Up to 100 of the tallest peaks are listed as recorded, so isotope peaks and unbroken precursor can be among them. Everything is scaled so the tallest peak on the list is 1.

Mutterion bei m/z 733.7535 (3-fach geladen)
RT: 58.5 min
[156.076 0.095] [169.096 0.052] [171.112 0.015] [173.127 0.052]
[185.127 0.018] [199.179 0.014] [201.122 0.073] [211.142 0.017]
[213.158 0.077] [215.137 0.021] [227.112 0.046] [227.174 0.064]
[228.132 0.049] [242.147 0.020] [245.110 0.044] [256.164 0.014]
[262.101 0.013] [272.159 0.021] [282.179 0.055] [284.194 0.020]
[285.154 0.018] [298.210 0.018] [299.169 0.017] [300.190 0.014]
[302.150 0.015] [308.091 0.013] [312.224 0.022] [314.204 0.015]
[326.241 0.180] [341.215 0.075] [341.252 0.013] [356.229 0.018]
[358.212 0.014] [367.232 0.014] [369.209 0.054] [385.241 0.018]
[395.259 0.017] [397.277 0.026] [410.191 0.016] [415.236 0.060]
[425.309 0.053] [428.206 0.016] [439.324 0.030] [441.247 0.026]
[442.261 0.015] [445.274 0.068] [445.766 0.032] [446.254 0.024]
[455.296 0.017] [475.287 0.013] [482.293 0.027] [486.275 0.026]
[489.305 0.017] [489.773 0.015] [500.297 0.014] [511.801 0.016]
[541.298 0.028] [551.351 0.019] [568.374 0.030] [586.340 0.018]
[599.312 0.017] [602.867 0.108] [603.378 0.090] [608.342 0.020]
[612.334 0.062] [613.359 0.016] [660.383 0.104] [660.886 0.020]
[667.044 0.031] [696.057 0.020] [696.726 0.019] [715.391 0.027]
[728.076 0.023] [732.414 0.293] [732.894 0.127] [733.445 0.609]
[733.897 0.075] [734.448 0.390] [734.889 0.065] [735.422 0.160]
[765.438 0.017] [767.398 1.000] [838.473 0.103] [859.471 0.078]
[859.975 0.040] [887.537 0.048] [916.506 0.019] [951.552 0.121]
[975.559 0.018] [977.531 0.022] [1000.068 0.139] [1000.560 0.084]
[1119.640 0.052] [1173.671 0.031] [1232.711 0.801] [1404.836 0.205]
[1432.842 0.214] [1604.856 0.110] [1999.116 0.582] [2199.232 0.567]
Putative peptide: ISPALLEKAKGNPIPATSAIAH, 99%
Formula: C99H167N27O29
Calculated mass: 2198.2423 Da
Share of listed intensity explained: 44%
Protein: Probable S-adenosylmethionine synthase 1 (sams-1, O17680)
Protein positions: 382-403
Protein's organism: Caenorhabditis elegans
Measured neutral mass: 2198.239 Da
What each peak is: y_1 (156.08), y_2 (227.11), y_6 (599.31), y_8 (767.40), y_10 (977.53), y_16 (1604.86), y_17(2+) (859.47), y_20 (1999.12), y_20(2+) (1000.07), y_20(3+) (667.04), y_21(3+) (696.06), b_2 (201.12), b_4 (369.21), b_5 (482.29), b_13(2+) (660.38), b_14 (1432.84), a_2 (173.13), a_4 (341.22), parent-NH3(3+) (728.08), parent (2199.23), int. PA (169.10), int. AL (185.13), int. LL-CO (199.18), int. PI (211.14), int. LL (227.17), int. AIA (256.16), int. SAI (272.16), int. PAL (282.18), int. ALL (298.21), int. PALL (395.26), int. LEKA (442.26), b_13(2+) 13C (660.89), y_17(2+) 13C (859.98)

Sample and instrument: The sample is from Caenorhabditis elegans. Conditions of this sample: material: whole worms (adult hermaphrodites); time: day 2 of adulthood; medium: liquid culture with E. coli OP50; extract: methanol/water/acetic acid peptide extract, delipidated, size-excluded, C18 desalted. A protease was not used on the sample before the peptides were measured. Which instrument? Q Exactive.